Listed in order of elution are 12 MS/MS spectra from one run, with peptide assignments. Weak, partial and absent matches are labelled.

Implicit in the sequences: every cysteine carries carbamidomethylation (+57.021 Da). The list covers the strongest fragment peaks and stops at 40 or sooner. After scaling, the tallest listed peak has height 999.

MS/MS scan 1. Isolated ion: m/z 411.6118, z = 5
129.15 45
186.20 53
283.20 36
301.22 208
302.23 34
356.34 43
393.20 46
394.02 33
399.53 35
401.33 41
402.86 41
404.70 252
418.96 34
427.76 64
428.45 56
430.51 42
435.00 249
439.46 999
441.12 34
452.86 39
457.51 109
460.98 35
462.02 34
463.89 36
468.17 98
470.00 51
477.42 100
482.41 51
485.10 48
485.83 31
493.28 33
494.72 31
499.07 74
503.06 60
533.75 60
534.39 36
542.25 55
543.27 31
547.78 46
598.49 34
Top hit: GKDLKETSEIVHN(+0.98)GNHFK
Confidence in the match: low, 60%
Other possibilities: GKDLKETSEIVHNGN(+0.98)HFK [very low, 25%]
Positional isomers that this scan does not fully resolve.
Protein: Fatty acid-binding protein, liver (FABP1, F6UL59)
Fragment matches for the leading candidate: {"y8²⁺": 477.42, "y10²⁺": 598.49, "b2": 186.20, "b3": 301.22, "b3-H2O": 283.20}

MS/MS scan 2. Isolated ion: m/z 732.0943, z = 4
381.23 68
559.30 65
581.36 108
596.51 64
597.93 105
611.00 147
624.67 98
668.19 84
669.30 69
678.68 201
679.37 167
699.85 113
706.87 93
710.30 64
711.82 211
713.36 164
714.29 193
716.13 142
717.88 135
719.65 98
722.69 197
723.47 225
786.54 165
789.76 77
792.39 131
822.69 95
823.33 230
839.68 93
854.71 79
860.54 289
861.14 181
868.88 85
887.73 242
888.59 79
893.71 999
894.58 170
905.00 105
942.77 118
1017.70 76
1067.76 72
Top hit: VM(+15.99)VIVTDGESHDNHQLNQVIQDCEK as its M+1 isotope
Confidence in the match: high, 98%
Molecular formula: C120H194N36O45S2
Calculated monoisotopic mass: 2923.3440 Da
Matched intensity: 36%
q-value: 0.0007
Protein: Integrin alpha-1 (ITGA1, F6SHD8)
Fragment matches: {"y5": 679.37, "y6": 792.39, "y18³⁺": 717.88, "y20³⁺": 789.76, "y22³⁺": 860.54, "y23³⁺": 893.71, "y24³⁺": 942.77, "b18²⁺": 1017.70, "b19³⁺ or y18-H2O³⁺": 711.82}

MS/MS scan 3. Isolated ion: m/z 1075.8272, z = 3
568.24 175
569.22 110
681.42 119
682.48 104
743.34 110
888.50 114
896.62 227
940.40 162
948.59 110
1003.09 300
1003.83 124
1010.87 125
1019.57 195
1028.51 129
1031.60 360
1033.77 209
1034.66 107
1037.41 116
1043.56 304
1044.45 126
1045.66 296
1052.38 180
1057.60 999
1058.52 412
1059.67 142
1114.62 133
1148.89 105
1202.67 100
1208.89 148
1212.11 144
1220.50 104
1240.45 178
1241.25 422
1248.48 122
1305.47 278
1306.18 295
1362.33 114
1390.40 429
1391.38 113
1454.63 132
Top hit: GGTTEGLEGSM(+15.99)AINVGNVDKSDSELNNEGSAR as its M+1 isotope
Confidence in the match: fairly high, 90%
Molecular formula: C127H210N40O56S
Calculated monoisotopic mass: 3223.4535 Da
Matched intensity: 22%
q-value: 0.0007
Protein: Plasma membrane ascorbate-dependent reductase CYBRD1 (CYBRD1, A0A9L0RGX1)
Fragment matches: {"y17²⁺": 896.62, "y19²⁺": 1003.09, "y23²⁺": 1212.11, "y24²⁺": 1240.45, "y25²⁺": 1305.47, "y27²⁺": 1390.40, "y28²⁺": 1454.63, "b13": 1220.50}

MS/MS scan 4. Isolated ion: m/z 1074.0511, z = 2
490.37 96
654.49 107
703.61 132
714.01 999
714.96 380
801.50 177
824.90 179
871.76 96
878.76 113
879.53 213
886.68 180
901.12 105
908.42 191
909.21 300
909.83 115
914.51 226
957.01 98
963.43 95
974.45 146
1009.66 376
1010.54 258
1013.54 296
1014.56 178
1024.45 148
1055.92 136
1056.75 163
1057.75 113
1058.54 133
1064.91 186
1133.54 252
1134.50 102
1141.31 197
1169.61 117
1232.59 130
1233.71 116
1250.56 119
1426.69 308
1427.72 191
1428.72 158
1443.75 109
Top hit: AQGHFLFIVGEEDKNINSK as its M+1 isotope
Confidence in the match: fairly high, 90%
Molecular formula: C96H148N26O30
Calculated monoisotopic mass: 2145.0855 Da
Matched intensity: 31%
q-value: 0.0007
Protein: Bile acid-CoA:amino acid N-acyltransferase (BAAT, F7CVD9)
Fragment matches: {"y10": 1133.54, "y11": 1232.59, "b6": 654.49, "b7": 801.50, "b8": 914.51, "b9": 1013.54, "b13": 1443.75, "b17²⁺": 957.01, "y9-H2O": 1058.54, "b13-NH3": 1426.69, "b9 13C": 1014.56, "y10 13C": 1134.50, "y11 13C": 1233.71, "b13-NH3 13C": 1427.72}

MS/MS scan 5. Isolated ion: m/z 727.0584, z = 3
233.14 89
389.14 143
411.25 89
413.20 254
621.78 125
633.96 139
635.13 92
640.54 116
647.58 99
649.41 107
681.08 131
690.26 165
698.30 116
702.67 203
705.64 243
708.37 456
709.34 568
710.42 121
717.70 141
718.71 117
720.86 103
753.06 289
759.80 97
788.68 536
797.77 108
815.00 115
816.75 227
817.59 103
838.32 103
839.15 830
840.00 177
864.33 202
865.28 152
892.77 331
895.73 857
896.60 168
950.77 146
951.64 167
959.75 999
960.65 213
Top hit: M(+15.99)IQLTATPASALVDEPVHIR as its M+1 isotope
Confidence in the match: fairly high, 90%
Molecular formula: C95H160N26O30S
Calculated monoisotopic mass: 2177.1514 Da
Matched intensity: 43%
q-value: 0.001
Protein: Bile acid-CoA:amino acid N-acyltransferase (BAAT, F7CVD9)
Fragment matches: {"y13²⁺": 702.67, "y14²⁺": 753.06, "y15²⁺": 788.68, "y16²⁺": 839.15, "y17²⁺": 895.73, "y18²⁺": 959.75, "b3": 389.14, "a2": 233.14, "precursor-H2O³⁺": 720.86}

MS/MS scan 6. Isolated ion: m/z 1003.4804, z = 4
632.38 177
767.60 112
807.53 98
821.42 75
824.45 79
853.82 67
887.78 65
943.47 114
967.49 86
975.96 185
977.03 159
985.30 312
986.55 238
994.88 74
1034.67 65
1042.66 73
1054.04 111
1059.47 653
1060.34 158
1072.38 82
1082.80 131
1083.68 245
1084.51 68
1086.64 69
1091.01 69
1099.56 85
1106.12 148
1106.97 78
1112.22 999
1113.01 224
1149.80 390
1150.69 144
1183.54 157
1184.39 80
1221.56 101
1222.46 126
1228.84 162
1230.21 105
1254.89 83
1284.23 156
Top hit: FTVDTISAGQGDLM(+15.99)VFVEDPEGNKEEAQVTPANDKNK as its M+1 isotope
Confidence in the match: fairly high, 90%
Molecular formula: C171H269N45O64S
Calculated monoisotopic mass: 4008.8899 Da
Matched intensity: 48%
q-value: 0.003
Protein: Filamin B (FLNB, A0A5F5PVA4)
Fragment matches: {"y9": 986.55, "y18²⁺": 985.30, "y19²⁺": 1042.66, "y22²⁺": 1230.21, "y31³⁺": 1112.22, "y32³⁺": 1149.80, "y33³⁺": 1183.54, "y35³⁺": 1254.89, "b24²⁺": 1284.23, "y29³⁺ or b11-H2O": 1059.47}

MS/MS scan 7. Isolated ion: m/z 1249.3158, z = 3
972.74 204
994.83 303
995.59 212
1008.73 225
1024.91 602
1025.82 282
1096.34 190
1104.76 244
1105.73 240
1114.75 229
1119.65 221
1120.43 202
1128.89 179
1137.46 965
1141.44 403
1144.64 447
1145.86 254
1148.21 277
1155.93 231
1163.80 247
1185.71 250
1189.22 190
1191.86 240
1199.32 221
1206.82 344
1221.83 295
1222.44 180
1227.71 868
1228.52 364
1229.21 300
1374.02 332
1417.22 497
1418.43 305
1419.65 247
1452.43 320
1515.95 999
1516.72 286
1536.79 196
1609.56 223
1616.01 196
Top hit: ELATLQQQSPEHSLTHPELSVAVEM(+15.99)LSSVALINR as its M+2 isotope
Confidence in the match: low, 55%
Fragment matches: {"y10": 1119.65, "y21²⁺": 1148.21, "y22²⁺": 1191.86, "y26²⁺": 1417.22, "y31³⁺": 1144.64, "b21²⁺": 1163.80, "b22²⁺": 1199.32, "y18²⁺ or y9": 972.74}

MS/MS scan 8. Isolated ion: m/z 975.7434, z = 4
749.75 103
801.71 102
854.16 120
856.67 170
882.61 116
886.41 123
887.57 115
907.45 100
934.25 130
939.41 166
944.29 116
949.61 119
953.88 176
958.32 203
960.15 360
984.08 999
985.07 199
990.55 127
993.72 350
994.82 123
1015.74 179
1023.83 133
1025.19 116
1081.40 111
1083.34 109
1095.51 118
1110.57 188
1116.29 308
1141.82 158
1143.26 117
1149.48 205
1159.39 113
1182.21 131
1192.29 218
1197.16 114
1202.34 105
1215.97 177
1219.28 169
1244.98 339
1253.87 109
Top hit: APSAEVEM(+15.99)TSYVLLAYLTAHHTPTSEDLTSATHIVK
Confidence in the match: low, 55%
Other possibilities: AP(+15.99)SAEVEMTSYVLLAYLTAHHTPTSEDLTSATHIVK [very low, 5%]
Positional isomers that this scan does not fully resolve.
Fragment matches for the leading candidate: {"y8": 856.67, "y22²⁺": 1197.16, "y23²⁺": 1253.87, "y30³⁺": 1116.29, "y19²⁺ or y28³⁺": 1023.83}

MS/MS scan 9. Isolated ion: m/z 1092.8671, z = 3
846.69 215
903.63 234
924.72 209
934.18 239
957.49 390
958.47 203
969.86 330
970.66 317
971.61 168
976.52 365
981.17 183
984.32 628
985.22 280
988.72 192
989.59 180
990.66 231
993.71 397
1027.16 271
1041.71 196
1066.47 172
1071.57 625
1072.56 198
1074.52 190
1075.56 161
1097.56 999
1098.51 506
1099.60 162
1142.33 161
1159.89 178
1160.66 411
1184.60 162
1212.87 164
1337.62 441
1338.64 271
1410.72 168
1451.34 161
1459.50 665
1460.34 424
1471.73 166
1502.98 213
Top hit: M(+15.99)QHLNPDPQFIPEQITADINPECLVSPR as its M+1 isotope
Confidence in the match: medium, 65%
Other possibilities: MQHLNP(+15.99)DPQFIPEQITADINPECLVSPR as its M+1 isotope [very low, 10%]; MQHLNPDP(+15.99)QFIPEQITADINPECLVSPR as its M+1 isotope [very low, 5%]
Positional isomers that this scan does not fully resolve.
Protein: FERM domain containing kindlin 2 (FERMT2, A0A9L0S7S8)
Fragment matches for the leading candidate: {"y8": 957.49, "y9": 1071.57, "y10": 1184.60, "y13": 1471.73, "y17²⁺": 969.86, "y21²⁺": 1212.87, "b11": 1337.62, "b14²⁺": 846.69, "b25²⁺": 1459.50, "b26²⁺": 1502.98, "y8 13C": 958.47, "y9 13C": 1072.56, "b11 13C": 1338.64}

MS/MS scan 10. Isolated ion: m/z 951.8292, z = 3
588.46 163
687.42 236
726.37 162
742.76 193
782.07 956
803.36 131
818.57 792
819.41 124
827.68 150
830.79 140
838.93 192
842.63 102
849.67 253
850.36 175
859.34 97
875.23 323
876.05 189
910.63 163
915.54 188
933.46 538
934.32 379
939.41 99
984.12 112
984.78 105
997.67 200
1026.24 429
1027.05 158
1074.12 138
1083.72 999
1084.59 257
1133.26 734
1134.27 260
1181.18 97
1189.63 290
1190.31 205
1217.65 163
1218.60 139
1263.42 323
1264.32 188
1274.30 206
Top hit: DIVFLVDGSSALGQNNFNAIRDFIAR as its M+1 isotope
Confidence in the match: fairly high, 90%
Molecular formula: C127H198N36O39
Calculated monoisotopic mass: 2851.4617 Da
Matched intensity: 48%
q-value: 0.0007
Protein: Collagen alpha-3(VI) chain (COL6A3, A0A5F5PTP6)
Fragment matches: {"y14²⁺": 818.57, "y15²⁺": 875.23, "y16²⁺": 910.63, "y18²⁺": 997.67, "y19²⁺": 1026.24, "y20²⁺": 1083.72, "y21²⁺": 1133.26, "y23²⁺": 1263.42, "y23³⁺": 842.63, "b5": 588.46, "b6": 687.42, "b8": 859.34, "b12": 1217.65, "y22²⁺ or a12": 1189.63, "b12 13C": 1218.60}

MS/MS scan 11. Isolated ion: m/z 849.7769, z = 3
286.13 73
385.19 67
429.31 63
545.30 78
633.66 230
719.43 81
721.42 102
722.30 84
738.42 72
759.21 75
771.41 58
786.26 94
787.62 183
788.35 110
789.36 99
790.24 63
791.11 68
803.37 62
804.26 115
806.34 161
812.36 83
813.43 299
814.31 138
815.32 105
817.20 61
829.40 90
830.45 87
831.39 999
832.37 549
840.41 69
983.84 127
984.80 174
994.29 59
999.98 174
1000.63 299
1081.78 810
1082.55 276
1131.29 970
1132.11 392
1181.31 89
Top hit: DAVVYPILVEFTREVEEEPGVR as its M+1 isotope
Confidence in the match: medium, 75%
Fragment matches: {"y17²⁺": 999.98, "y18²⁺": 1081.78, "y18³⁺": 721.42, "y19²⁺": 1131.29, "y20³⁺": 787.62, "b3": 286.13, "b4": 385.19, "b14²⁺": 817.20, "y14-H2O²⁺": 829.40}

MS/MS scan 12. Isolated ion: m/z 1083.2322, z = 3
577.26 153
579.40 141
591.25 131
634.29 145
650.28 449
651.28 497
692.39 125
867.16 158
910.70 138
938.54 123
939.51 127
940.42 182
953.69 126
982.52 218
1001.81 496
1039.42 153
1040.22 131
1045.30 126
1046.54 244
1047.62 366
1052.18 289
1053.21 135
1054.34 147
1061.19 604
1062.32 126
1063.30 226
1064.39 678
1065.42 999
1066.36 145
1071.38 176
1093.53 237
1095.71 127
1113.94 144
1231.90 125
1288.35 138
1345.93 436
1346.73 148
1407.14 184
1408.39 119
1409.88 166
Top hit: EDALKDLNQLATDLLSSGTFNVEQIVEKR as its M+1 isotope
Confidence in the match: fairly high, 90%
Molecular formula: C140H232N38O50
Calculated monoisotopic mass: 3245.6780 Da
Matched intensity: 21%
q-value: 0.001
Protein: Spectrin alpha, erythrocytic 1 (SPTA1, F6ZK25)
Fragment matches: {"y16²⁺": 910.70, "y19²⁺": 1054.34, "y22²⁺": 1231.90, "y23²⁺": 1288.35, "y24²⁺": 1345.93, "y25²⁺": 1409.88, "y25³⁺": 940.42, "y27³⁺": 1001.81, "y8-H2O": 982.52}

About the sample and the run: The biological source of the sample is Equus caballus. The study characterizes oxytocinase (LNPEP) and oxytocin (OXT) in mares across reproductive states and tissues. For LC-MS/MS, SDS-PAGE gel bands at the expected molecular weights of LNPEP (about 115-150 kDa) and OXT (about 10-17 kDa) were excised from equine tissue extracts to confirm protein identity. Protease for the digest: trypsin. The instrument was Orbitrap Fusion. Low-resolution MS/MS; allow 0.5 m/z on fragment masses.